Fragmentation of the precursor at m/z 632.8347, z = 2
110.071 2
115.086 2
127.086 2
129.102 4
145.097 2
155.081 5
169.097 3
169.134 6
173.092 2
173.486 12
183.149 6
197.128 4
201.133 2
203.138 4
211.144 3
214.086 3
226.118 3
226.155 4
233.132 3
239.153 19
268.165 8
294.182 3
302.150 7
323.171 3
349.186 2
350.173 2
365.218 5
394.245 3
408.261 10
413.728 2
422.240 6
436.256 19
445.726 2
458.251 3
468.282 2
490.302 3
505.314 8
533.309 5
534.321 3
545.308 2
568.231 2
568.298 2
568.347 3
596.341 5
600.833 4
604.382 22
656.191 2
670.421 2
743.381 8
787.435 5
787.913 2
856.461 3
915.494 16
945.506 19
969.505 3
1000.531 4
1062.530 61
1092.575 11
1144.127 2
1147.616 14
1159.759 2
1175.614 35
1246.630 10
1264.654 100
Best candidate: ATFPKEIQM[+15.9949]LA (99%)
Mods: oxidation on M9
Formula: C57H93N13O17S
Monoisotopic mass: 1263.6533 Da
Observed mass: 1263.655 Da
Ion assignments: 145.097 a2, 155.081 b2-H2O, 173.092 b2, 203.138 y2, 302.150 b3-H2O, 350.173 y3, 458.251 b8²⁺, 468.282 internal PKEI, 545.308 b5, 596.341 internal PKEIQ, 600.833 parent-CH4SO²⁺, 743.381 internal PKEIQM[+15.9949], 787.435 b7, 915.494 b8, 945.506 y8, 1062.530 b9, 1092.575 y9, 1147.616 a10, 1175.614 b10, 1264.654 parent

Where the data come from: The analysed material came from Homo sapiens. Recorded for this sample: run type: fraction series; strain: SK-N-MC expressing HLA-A*02:01; material: cells; health: Ewing sarcoma; treatment: untreated; extract: HLA class I peptides (bb7.2 immunoprecipitation); fraction: 7. Protease: none. Note that the instrument was Orbitrap Fusion.